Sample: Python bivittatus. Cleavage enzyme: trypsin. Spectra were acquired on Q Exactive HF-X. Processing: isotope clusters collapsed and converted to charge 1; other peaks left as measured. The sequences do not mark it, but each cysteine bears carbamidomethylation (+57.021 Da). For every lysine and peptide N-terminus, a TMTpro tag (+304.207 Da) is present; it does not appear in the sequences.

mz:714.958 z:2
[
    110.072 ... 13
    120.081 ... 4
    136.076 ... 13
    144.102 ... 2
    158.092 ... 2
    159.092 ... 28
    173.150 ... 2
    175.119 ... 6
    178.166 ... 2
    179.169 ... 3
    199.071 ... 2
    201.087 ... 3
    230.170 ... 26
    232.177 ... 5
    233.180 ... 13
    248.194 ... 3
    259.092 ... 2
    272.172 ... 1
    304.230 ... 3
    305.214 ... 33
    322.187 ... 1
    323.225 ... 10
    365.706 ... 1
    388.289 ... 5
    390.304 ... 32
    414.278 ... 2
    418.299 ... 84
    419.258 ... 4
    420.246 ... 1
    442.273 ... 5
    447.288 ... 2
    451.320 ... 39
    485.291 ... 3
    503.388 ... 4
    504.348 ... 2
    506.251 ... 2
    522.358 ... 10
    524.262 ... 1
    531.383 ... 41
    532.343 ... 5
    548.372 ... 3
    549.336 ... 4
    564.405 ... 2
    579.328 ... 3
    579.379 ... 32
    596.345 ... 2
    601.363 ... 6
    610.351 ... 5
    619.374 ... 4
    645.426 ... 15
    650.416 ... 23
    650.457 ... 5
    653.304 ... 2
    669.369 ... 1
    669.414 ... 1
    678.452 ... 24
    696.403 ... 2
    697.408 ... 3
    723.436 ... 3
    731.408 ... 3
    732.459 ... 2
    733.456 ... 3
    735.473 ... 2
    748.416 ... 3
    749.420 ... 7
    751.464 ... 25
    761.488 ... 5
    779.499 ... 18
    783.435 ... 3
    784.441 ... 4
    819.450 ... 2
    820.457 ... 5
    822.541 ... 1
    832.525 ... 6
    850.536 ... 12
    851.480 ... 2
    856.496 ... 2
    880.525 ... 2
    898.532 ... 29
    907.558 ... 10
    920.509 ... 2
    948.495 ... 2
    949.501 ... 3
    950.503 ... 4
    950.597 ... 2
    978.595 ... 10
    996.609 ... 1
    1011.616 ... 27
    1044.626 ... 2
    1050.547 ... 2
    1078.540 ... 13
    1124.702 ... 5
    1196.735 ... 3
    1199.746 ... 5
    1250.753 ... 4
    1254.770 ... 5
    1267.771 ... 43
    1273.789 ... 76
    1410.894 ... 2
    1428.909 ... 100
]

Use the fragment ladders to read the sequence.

The precursor ion (m/z 714.958, charge 2+) has a neutral mass of 1427.901 Da.

The y ions, taken from the C-terminus, build up from water plus a proton (19.018):
y1 451.320: +432.302 = K(+304.21)
y2 522.358: +71.038 = A
y3 579.379: +57.021 = G
y4 650.416: +71.037 = A
y5 751.464: +101.048 = T
y6 898.532: +147.068 = F
y7 1011.616: +113.084 = L/I
Last y -> MH+ (whole peptide): 417.29 = L/I with the terminal +304.21

From the N-terminus, the b series, with one proton (1.007) as its origin:
b1 418.299: +417.292 = L/I with the terminal +304.21
b2 531.383: +113.084 = L/I
b3 678.452: +147.069 = F
b4 779.499: +101.047 = T
b5 850.536: +71.037 = A
b6 907.558: +57.022 = G
b7 978.595: +71.037 = A
Delta (MH+ - H2O - last b): 432.30 = K(+304.21)

Match = IIFTAGAK, mass (calc.) = 1427.900 Da. Telling L from I takes more than these masses.

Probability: 99%
Peak annotations: 120.08 -> immonium F, 305.21 -> cleaved tag, 390.30 -> a1, 418.30 -> b1, 451.32 -> y1, 503.39 -> a2, 504.35 -> y2-H2O, 522.36 -> y2, 531.38 -> b2, 579.38 -> y3, 650.42 -> y4, 650.46 -> a3, 678.45 -> b3, 733.46 -> y5-H2O, 751.46 -> y5, 761.49 -> b4-H2O, 779.50 -> b4, 822.54 -> a5, 832.53 -> b5-H2O, 850.54 -> b5, 880.53 -> y6-H2O, 898.53 -> y6, 907.56 -> b6, 950.60 -> a7, 978.60 -> b7, 1011.62 -> y7, 1428.91 -> parent